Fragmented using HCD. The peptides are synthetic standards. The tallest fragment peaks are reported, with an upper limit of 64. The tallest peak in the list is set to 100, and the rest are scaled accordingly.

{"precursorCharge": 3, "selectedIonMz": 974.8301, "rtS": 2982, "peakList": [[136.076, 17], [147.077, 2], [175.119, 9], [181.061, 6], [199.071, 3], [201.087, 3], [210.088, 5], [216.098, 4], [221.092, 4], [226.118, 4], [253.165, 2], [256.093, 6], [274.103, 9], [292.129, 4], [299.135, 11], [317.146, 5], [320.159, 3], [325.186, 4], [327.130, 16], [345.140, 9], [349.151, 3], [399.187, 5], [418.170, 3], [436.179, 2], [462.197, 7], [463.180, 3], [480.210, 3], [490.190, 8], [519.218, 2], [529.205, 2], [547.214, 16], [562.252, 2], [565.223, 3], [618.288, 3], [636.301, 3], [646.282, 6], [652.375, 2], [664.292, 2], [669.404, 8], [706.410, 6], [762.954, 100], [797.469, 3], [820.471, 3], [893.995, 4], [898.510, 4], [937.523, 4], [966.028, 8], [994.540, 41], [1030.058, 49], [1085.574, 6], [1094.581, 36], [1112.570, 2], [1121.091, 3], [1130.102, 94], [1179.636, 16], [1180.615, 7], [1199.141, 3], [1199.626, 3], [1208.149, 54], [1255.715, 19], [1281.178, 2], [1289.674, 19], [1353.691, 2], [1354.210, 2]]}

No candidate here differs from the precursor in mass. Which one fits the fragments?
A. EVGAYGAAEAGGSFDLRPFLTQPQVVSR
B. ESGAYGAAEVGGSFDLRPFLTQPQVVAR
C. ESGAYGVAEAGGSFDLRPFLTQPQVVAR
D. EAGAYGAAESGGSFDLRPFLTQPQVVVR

C, peptide ESGAYGVAEAGGSFDLRPFLTQPQVVAR. A count of matched b and y ions gives 1 for A, 19 for B, 23 for C and 2 for D.

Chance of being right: 0.99
Peak assignments: 136.076 imm(Y), 175.119 y1, 199.071 b2-H2O, 201.087 internal AE, 216.098 internal SGA, 221.092 internal YG, 226.118 internal QP, 256.093 b3-H2O, 274.103 b3, 292.129 internal GAY, 317.146 a4, 320.159 internal YGV, 325.186 internal PQV, 327.130 b4-H2O, 345.140 b4, 349.151 internal GAYG, 490.190 b5-H2O, 547.214 b6-H2O, 565.223 b6, 636.301 a7, 646.282 b7-H2O, 652.375 y6-NH3, 664.292 b7, 669.404 y6, 706.410 y12(2+), 762.954 y13(2+), 797.469 y7, 820.471 y14(2+), 893.995 y15(2+), 898.510 y8, 937.523 y16(2+), 966.028 y17(2+), 994.540 y18(2+), 1030.058 y19(2+), 1085.574 y20-H2O(2+), 1094.581 y20(2+), 1121.091 y21-H2O(2+), 1130.102 y21(2+), 1179.636 y22(2+), 1199.141 y23-H2O(2+), 1199.626 y23-NH3(2+), 1208.149 y23(2+), 1255.715 y11, 1281.178 y24-NH3(2+), 1289.674 y24(2+), 1353.691 y26(2+)